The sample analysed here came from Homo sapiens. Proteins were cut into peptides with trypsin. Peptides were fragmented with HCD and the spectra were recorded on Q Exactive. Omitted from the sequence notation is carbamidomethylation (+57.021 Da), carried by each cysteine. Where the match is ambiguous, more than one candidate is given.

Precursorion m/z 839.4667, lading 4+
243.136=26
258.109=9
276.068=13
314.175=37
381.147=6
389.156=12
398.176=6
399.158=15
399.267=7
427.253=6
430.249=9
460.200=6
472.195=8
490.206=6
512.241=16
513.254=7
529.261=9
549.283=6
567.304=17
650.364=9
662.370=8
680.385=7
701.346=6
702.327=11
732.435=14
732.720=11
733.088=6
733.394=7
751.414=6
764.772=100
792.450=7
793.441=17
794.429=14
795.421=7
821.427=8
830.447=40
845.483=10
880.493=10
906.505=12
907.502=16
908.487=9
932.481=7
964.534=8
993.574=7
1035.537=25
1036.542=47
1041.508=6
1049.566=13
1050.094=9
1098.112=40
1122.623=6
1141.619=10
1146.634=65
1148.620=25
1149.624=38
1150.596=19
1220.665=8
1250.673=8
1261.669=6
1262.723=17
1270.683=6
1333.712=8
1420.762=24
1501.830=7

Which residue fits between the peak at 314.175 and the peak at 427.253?
The match is leucine or isoleucine (L/I): gap 113.078, residue mass 113.084.

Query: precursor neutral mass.
Applying (m/z − 1.00728) × 4 yields 3353.838 Da.

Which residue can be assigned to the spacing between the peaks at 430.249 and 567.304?
Peak-to-peak difference 137.055; matches histidine (H), residue mass 137.059.

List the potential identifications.
LEAICDITFPPGLSQLVHLQELSLLHSPAR
Confidence: 99%

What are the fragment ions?
b2	243.14
b3	314.18
b4	427.25
y4	430.25
y5-H2O	549.28
y5	567.30
y6-H2O	662.37
y6	680.39
b6	702.33
y21+++	764.77
y8	880.49
y17++	964.53
y9	993.57
y20++	1098.11
y10	1122.62
y21++	1146.63
y11	1250.67
y23++	1270.68

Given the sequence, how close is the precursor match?
Error +17.0 ppm vs. calculated m/z 839.4524.

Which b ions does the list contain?
b2, b3, b4 and b6.